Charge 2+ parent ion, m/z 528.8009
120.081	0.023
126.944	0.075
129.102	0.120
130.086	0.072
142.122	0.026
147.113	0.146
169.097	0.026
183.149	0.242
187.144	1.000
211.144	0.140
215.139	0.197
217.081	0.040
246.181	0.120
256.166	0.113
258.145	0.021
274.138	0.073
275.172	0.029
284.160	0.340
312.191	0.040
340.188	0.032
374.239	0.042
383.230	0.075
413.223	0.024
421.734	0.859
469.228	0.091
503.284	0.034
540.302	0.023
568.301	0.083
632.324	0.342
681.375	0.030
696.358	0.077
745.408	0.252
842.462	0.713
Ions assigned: y1 (147.11); y2 (275.17); y3 (374.24); y4 (503.28); y5 (632.32); y6 (745.41); y7 (842.46); y7^2+ (421.73); b2 (215.14); b3 (312.19); y1-H2O (129.10); y1-NH3 (130.09); y2-NH3 (258.15); y7-NH3^2+ (413.22); a2 (187.14); int(IP-CO) (183.15); int(IP) (211.14); int(PLE) (340.19); int(PLEE) (469.23); int(PLEEV) (568.30); int(PLEEVQ) (696.36)
Candidate: TIPLEEVQK
Match probability: 0.99
Calculated monoisotopic mass: 1055.5863 Da | Mass error: +0.9 ppm | Bond coverage: 7 of 8 | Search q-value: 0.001 | Neutral mass: 1055.587 Da | Residues the ladder does not order: T1-I2

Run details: Digestion: trypsin. Dissociation method: HCD.